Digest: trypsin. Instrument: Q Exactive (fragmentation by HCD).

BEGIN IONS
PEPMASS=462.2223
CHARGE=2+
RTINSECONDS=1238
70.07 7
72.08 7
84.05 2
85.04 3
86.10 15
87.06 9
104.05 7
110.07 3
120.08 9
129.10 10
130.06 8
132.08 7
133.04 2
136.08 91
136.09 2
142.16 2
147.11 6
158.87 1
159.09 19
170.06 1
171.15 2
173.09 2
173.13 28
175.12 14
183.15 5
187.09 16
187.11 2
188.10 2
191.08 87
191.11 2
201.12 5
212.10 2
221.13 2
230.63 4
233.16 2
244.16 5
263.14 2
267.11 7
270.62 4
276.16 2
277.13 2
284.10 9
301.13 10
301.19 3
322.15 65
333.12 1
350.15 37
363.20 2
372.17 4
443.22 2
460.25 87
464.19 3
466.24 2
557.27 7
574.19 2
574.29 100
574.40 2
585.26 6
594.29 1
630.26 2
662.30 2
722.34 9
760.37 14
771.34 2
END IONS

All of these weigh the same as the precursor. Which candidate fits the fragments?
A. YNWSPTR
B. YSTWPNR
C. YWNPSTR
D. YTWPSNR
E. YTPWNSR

Final answer: C, YWNPSTR. Matching b and y ions: 6 for A, 2 for B, 9 for C, 2 for D and 3 for E.

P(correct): 99%
Ions assigned: 175.12 = y(1) | 276.16 = y(2) | 363.20 = y(3) | 460.25 = y(4) | 230.63 = y(4) 2+ | 574.29 = y(5) | 760.37 = y(6) | 350.15 = b(2) | 464.19 = b(3) | 443.22 = y(4)-NH3 | 557.27 = y(5)-NH3 | 372.17 = y(6)-NH3 2+ | 630.26 = b(5)-H2O | 322.15 = a(2) | 212.10 = int(NP) | 301.13 = int(WN) | 70.07 = imm(P) | 87.06 = imm(N) | 136.08 = imm(Y) | 159.09 = imm(W)